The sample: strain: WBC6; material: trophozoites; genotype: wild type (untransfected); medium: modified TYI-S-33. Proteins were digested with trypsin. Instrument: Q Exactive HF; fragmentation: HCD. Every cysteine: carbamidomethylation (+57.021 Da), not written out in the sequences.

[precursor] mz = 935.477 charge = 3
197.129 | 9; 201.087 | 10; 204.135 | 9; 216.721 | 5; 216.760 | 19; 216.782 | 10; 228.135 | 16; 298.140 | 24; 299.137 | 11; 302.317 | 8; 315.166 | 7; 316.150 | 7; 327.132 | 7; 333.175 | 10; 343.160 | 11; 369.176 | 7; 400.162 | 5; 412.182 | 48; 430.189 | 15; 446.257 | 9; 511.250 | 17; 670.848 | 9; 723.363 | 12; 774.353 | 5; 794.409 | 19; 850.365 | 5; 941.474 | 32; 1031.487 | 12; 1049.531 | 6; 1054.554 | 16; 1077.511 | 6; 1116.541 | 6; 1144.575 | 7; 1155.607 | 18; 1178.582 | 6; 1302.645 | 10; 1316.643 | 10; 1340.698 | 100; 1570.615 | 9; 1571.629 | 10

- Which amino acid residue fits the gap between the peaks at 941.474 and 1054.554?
  Taking the difference yields 113.080, in agreement with leucine or isoleucine (L/I), residue mass 113.084.

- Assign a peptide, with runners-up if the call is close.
  1. SICDAAGVKVDSIWFTLFANYLEGK, probable, 90%

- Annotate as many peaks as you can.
  204.135 = y2 | 228.135 = AGV internal | 315.166 = y3-18 | 316.150 = y3-17 | 333.175 = y3 | 446.257 = y4 | 723.363 = y6 | 774.353 = b8 | 794.409 = y7 | 941.474 = y8 | 1054.554 = y9 | 1116.541 = b11 | 1155.607 = y10 | 1302.645 = y23(2+) | 1316.643 = b13

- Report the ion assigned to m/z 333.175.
  The identity of the m/z 333.175 peak is y3: the last 3 residues (EGK), charge 1+.

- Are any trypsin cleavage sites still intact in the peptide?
  Missed cleavage count: 1; located after K9.

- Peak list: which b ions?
  b8, b11 and b13.

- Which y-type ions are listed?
  y2, y3, y4, y6, y7, y8, y9, y10 and y23.